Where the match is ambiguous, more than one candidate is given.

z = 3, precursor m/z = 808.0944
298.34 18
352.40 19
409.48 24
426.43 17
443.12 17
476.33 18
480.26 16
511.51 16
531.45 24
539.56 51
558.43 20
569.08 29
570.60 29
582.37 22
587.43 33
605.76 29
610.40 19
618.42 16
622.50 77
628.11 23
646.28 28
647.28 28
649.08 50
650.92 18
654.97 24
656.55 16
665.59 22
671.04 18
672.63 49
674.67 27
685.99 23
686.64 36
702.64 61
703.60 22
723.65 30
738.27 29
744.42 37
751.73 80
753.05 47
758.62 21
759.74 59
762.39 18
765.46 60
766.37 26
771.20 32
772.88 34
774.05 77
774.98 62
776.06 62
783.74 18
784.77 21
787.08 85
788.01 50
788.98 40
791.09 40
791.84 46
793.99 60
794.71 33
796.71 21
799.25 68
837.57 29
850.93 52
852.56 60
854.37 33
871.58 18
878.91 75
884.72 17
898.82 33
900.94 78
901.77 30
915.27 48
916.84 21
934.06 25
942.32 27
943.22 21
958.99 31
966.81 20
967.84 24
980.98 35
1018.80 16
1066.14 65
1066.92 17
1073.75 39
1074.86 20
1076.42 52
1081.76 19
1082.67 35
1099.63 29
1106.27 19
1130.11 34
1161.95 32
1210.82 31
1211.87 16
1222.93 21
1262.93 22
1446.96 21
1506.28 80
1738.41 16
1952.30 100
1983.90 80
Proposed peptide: LQALIYPVLQALDFNTPSYQQ
Probability: 90%
Monoisotopic mass: 2421.2580 Da | Mass error: +1.4 ppm | Matched intensity: 18% | Bond coverage: 10 of 20 | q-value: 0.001 | Protein: Neutral cholesterol ester hydrolase 1 (NCEH1, Q6PIU2) | Residues: 216-236 | Protein's organism: Homo sapiens | Measured neutral mass: 2421.261 Da | Specificity: one end was not made by the enzyme | Stretches of unproven order: L1-L4, P7-V8, L9-Q10, D13-F14, P17-Q21
Annotation: b4-NH3 at 409.48; b4 at 426.43; a5 at 511.51; b5 at 539.56; b10 2+ at 570.60; y5 at 622.50; a6 at 674.67; b6 at 702.64; b6 13C at 703.60; y6 at 723.65; b14-H2O 2+ at 784.77; y7 at 837.57; b15 2+ at 850.93; b8 at 898.82; b16 2+ at 900.94; y9 at 1099.63; b11 at 1210.82; b11 13C at 1211.87

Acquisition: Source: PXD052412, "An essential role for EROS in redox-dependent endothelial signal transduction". The specimen is from Homo sapiens. Sample details: strain: HUVEC; material: cells. Proteins were cut into peptides with trypsin. Instrument: LTQ Orbitrap Elite (fragmentation by CID). Fragment tolerance: 0.5 m/z.